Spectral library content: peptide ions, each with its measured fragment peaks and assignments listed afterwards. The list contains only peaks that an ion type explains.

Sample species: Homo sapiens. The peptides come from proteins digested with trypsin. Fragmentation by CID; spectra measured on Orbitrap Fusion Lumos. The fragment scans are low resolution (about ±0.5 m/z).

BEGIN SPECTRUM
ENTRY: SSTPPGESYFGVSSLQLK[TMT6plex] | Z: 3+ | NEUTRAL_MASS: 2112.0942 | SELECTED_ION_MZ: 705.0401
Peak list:
376.30 = 90 [y1]
452.85 = 18 [y6(2+)]
489.46 = 78 [y2]
604.52 = 22 [y9(2+)]
617.64 = 100 [y3]
656.38 = 22 [b7]
686.36 = 17 [y10(2+)]
729.51 = 19 [y11(2+)]
730.56 = 16 [y4]
748.80 = 13 [b15(2+)]
803.94 = 13 [b16-H2O(2+)]
812.97 = 17 [b16(2+)]
860.62 = 16 [b17-H2O(2+)]
869.57 = 99 [b17(2+)]
919.51 = 27 [y15(2+)]
1209.65 = 28 [b12]
END SPECTRUM
Estimated probability: 99%

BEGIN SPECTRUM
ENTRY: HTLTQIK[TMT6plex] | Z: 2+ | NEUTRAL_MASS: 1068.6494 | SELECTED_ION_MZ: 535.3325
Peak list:
239.16 = 11 [b2]
352.22 = 2 [b3]
376.35 = 12 [y1]
435.30 = 3 [b4-H2O]
453.32 = 2 [b4]
489.43 = 9 [y2]
526.39 = 100 [precursor-H2O(2+)]
563.33 = 2 [b5-H2O]
581.31 = 4 [b5]
617.54 = 8 [y3]
676.47 = 2 [b6-H2O]
694.46 = 6 [b6]
718.54 = 14 [y4]
831.68 = 24 [y5]
932.69 = 6 [y6]
END SPECTRUM
Estimated probability: 99%

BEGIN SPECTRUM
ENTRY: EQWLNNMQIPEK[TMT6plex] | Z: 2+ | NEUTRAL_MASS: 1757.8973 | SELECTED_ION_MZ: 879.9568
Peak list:
376.40 = 9 [y1]
426.21 = 3 [b3-H2O]
602.47 = 100 [y3]
715.52 = 14 [y4]
751.49 = 8 [y10(2+)]
826.54 = 8 [y5-NH3]
843.64 = 11 [y5]
871.05 = 4 [precursor-H2O(2+)]
898.52 = 7 [b7-H2O]
974.59 = 5 [y6]
1027.57 = 5 [b8-NH3]
1088.71 = 6 [y7]
1139.57 = 20 [b9-H2O]
1140.57 = 28 [b9-NH3]
1141.50 = 3 [b9-NH3 13C]
1157.61 = 27 [b9]
1202.74 = 8 [y8]
1315.75 = 3 [y9]
1383.77 = 4 [b11]
END SPECTRUM
Estimated probability: 99%